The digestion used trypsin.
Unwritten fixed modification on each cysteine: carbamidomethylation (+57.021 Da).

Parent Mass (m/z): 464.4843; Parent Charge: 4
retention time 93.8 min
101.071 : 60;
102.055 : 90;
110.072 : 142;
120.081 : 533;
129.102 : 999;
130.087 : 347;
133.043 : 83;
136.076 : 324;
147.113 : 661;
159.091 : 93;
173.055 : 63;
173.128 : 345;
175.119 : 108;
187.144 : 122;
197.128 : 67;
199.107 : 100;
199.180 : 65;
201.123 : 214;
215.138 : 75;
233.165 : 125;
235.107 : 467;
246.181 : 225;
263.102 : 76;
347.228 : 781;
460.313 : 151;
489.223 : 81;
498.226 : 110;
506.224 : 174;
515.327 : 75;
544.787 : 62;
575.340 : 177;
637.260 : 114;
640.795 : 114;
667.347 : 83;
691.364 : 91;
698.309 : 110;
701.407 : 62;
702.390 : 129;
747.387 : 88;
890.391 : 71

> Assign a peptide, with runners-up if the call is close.
DFKDMKETLGDDITVK [99%]

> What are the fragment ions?
102.055 is imm(E) | 120.081 is imm(F) | 129.102 is y1-18 | 130.087 is y1-17 | 147.113 is y1 | 173.055 is int GD | 173.128 is int TV-28 | 187.144 is int TL-28 | 197.128 is int TL-18 | 201.123 is int TV | 215.138 is int TL | 235.107 is a2 | 246.181 is y2 | 263.102 is b2 | 347.228 is y3 | 460.313 is y4 | 489.223 is b8-18^2+ | 498.226 is b8^2+ | 506.224 is b4 | 575.340 is y5 | 637.260 is b5 | 640.795 is b11^2+ | 698.309 is b12^2+ | 747.387 is y7

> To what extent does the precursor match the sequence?
The calculated value is m/z 464.4843, and the resulting error is 0.0 ppm.

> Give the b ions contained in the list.
b2, b4, b5, b8, b11 and b12.